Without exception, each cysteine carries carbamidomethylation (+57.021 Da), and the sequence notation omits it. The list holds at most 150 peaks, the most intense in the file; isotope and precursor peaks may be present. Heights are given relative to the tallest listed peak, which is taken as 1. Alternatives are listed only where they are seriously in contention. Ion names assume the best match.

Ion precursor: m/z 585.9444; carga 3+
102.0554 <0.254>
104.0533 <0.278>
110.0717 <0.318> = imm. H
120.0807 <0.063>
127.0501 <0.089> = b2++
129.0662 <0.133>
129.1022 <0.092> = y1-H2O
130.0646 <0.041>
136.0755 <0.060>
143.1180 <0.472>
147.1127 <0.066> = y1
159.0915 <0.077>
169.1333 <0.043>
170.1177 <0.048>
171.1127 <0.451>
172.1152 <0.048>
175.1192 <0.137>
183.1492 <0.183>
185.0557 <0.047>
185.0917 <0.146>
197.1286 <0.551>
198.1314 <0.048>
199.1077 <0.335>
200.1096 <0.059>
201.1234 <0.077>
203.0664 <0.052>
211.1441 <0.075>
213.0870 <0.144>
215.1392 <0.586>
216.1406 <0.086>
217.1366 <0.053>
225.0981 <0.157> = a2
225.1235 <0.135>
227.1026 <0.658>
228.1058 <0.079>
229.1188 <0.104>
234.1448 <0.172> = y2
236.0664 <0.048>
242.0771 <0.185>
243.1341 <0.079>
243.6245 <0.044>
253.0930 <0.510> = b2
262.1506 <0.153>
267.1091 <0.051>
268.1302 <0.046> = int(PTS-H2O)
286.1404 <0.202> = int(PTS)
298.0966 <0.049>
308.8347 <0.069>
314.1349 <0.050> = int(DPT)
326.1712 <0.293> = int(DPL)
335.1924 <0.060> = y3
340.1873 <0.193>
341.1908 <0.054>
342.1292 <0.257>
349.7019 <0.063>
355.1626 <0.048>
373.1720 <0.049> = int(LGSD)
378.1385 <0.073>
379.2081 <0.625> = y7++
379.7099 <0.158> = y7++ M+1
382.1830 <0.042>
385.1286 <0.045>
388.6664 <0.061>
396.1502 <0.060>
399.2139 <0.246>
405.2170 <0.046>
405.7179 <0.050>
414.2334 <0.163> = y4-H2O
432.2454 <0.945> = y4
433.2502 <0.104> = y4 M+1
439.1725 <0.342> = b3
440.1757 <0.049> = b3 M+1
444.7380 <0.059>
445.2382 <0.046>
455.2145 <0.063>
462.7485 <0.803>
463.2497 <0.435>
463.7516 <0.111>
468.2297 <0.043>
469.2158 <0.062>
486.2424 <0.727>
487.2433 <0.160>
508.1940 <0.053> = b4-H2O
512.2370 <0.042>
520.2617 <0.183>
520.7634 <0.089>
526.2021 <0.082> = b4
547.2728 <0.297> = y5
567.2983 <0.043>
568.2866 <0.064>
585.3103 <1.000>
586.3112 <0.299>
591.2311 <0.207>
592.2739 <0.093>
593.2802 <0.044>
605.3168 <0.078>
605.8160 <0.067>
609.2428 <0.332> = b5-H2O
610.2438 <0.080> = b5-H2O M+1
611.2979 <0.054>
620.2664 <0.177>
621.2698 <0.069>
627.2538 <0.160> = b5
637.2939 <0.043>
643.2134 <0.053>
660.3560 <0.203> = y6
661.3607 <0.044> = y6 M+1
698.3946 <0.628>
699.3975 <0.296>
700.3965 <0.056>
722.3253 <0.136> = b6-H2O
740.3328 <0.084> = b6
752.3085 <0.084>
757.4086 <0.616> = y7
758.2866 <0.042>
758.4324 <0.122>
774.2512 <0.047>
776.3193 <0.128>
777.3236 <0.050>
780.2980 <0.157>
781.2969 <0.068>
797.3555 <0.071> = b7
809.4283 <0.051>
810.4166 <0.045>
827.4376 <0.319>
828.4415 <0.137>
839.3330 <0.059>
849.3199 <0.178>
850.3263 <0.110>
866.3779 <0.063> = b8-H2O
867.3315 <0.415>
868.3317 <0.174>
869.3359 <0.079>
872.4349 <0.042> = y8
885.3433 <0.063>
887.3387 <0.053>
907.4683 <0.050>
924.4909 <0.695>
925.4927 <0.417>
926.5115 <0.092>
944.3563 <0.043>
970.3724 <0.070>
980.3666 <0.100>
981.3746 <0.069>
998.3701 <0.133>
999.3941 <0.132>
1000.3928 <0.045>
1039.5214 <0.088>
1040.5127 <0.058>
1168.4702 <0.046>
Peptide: DHWSTLGSDPLDPTSK
Conf.: very strong, 99%
PTMs: none
Molecular formula: C76H114N20O28
Calculated mass: 1754.8111 Da
Mass error: +0.1 ppm
Share of listed intensity explained: 27%
Bonds covered: 14 of 15
From protein: Elongation factor 2 (EFT1, P32324)
Residues: 799-814
Organism: Saccharomyces cerevisiae
Peptide ends: one end was not made by the enzyme

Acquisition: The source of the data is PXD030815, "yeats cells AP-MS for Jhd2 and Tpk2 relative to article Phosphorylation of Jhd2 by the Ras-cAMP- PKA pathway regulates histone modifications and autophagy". The origin of the sample is Saccharomyces cerevisiae. Conditions of this sample: material: affinity-purified protein complexes from cell lysate; medium: YPD rich medium; time: grown to OD600 1.0; extract: anti-FLAG or IgG bead affinity purification, on-bead trypsin digest. Proteins were proteolysed with trypsin. Fragment spectra were generated by HCD and measured on Q Exactive HF.